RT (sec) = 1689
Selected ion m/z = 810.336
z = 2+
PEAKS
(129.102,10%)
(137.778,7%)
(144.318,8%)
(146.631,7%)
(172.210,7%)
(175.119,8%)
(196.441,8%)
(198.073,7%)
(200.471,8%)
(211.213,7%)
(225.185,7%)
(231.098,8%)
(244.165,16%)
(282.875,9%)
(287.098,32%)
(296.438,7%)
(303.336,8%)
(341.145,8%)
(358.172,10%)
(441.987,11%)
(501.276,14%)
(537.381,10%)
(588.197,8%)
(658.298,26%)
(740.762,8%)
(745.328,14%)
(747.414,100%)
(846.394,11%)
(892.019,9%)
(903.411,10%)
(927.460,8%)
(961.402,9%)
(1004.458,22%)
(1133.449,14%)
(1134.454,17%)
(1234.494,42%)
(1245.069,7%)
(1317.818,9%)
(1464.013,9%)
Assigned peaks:
175.119 y1
658.298 y6
745.328 y7
961.402 y9
1133.449 y11
1234.494 y12
287.098 b3
1134.454 y11 M+1
First choice: DGNVTGDSESPGPECR (very likely, 90%)
Modifications: none; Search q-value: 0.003; Source protein: Fascin (FSCN1, A0A671WDE7); Location: 78-93; Protein's organism: Sparus aurata; Order taken from the database: D1-N3, G6-D7, S8-E9, P11-C15

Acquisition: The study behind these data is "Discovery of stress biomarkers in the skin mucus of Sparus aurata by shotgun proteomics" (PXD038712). The material is from Sparus aurata. The sample: material: skin mucus; treatment: hypoxia. Digestion protease: trypsin. Tandem mass spectra were obtained on Q Exactive.